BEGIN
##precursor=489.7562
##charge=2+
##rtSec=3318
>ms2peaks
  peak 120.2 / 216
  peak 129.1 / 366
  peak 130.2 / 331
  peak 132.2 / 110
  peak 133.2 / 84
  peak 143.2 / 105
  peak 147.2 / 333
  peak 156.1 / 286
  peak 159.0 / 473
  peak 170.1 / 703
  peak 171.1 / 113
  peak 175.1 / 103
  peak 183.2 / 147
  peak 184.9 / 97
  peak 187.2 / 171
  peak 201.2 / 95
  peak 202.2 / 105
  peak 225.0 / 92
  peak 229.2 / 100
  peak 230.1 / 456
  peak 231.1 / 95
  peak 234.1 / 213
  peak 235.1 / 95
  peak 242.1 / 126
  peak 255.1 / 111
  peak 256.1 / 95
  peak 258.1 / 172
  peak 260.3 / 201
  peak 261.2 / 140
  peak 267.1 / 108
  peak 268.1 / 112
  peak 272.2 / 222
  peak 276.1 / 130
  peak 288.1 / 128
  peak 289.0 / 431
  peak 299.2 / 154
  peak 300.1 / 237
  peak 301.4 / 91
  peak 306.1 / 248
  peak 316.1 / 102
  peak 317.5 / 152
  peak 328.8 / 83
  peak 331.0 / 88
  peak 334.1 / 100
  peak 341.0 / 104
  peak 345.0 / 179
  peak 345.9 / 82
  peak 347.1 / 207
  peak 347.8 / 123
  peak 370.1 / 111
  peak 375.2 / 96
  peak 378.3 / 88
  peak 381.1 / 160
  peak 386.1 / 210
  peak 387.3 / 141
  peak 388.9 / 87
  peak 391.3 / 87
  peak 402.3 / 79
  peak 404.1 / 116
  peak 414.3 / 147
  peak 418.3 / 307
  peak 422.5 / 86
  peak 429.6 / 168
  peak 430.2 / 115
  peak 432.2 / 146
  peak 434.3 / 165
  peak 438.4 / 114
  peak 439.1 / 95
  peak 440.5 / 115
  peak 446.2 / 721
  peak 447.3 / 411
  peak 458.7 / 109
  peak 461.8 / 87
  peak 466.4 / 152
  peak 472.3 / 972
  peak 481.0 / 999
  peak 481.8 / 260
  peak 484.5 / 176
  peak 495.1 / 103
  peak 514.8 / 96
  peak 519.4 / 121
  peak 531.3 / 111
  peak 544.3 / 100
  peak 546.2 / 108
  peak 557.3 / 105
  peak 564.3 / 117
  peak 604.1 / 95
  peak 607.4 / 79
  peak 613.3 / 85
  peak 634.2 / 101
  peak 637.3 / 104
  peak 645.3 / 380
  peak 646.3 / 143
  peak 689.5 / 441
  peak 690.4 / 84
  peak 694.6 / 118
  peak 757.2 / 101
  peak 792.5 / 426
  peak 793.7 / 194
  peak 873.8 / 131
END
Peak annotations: 129.1 is y1-18, 147.2 is y1, 306.1 is a2, 334.1 is b2, 347.1 is y3, 418.3 is y4, 430.2 is b3-18, 481.0 is parent-18^2, 531.3 is y5, 544.3 is b4-17, 645.3 is y6, 646.3 is y6 M+1, 792.5 is y7, 793.7 is y7 M+1
Ranking:
* WFNLAAEK, 0.99
PTMs: none
Molecular formula: C47H67N11O12
Theoretical neutral mass: 977.4971 Da
Precursor error: +0.8 ppm
Residues whose order the peaks leave open: A6-E7

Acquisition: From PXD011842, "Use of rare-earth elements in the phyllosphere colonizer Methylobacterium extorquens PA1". Source species: Methylorubrum extorquens PA1. Experimental condition: strain: PA1; material: bacterial cells; setting: in planta (Arabidopsis thaliana phyllosphere). Protease used: trypsin. Fragmentation by HCD; spectra measured on Orbitrap Fusion. Expect fragment mass errors of up to 0.5 m/z.